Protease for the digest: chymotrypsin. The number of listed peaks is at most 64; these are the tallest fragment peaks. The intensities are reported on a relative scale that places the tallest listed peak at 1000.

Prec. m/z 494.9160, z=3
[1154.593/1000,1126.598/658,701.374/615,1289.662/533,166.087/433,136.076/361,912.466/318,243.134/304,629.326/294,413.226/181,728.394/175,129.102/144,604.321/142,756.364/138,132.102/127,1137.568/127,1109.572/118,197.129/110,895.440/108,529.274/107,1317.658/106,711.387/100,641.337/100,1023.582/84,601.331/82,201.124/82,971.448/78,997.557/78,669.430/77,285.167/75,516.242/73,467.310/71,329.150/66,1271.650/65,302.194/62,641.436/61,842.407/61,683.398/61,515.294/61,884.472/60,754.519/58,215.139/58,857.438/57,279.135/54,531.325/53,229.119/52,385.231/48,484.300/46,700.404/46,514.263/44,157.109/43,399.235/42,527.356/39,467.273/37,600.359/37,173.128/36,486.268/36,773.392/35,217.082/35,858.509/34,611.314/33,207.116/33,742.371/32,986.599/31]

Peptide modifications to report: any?
The answer is no.

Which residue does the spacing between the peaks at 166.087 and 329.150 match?
The residue mass of tyrosine (Y) is 163.063, which matches the gap of 163.063.

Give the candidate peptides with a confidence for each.
RQQVEDRLEYF - secure, 99%

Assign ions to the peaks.
1154.59: b9
1126.60: a9
1289.66: a10
166.09: y1
136.08: immonium Y
912.47: b7
413.23: b3
756.36: b6
1137.57: b9-NH3
895.44: b7-NH3
1317.66: b10
641.34: b5
971.45: y7
285.17: b2
329.15: y2
842.41: y6
884.47: a7
385.23: a3
514.26: int EDRL
399.24: int RLE
207.12: b3++

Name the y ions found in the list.
y1, y2, y6 and y7.